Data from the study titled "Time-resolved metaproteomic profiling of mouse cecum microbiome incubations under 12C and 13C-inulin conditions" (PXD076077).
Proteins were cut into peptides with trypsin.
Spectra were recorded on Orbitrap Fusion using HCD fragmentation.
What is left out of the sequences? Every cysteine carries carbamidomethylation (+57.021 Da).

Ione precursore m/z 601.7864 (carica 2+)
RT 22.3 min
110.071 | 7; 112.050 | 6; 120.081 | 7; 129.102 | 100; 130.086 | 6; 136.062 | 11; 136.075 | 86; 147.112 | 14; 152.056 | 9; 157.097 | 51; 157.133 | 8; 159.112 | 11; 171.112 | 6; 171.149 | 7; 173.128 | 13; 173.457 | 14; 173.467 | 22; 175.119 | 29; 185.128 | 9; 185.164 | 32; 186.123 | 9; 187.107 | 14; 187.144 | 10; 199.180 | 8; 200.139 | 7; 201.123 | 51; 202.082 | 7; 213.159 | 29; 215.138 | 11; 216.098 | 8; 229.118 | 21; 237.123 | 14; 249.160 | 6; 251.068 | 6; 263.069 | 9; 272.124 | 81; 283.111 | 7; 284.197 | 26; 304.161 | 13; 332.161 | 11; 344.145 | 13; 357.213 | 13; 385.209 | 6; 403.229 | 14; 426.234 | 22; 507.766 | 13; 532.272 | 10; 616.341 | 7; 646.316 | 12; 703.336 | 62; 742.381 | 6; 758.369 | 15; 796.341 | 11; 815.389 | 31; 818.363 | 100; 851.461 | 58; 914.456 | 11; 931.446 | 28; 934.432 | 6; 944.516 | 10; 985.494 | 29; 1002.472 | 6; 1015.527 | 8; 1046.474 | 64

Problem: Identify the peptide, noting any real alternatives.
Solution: GVDLDGNEVER - very strong, 99%

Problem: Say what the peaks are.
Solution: 818.363 y7, 129.102 a2, 272.124 b3, 1046.474 y9, 703.336 y6, 157.097 b2, 201.123 internal-DL-CO, 175.119 y1, 931.446 y8, 229.118 internal-DL, 403.229 y3, 357.213 a4, 344.145 internal-DLD, 304.161 y2, 646.316 y5, 532.272 y4, 385.209 b4

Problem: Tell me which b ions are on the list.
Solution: b2, b3 and b4.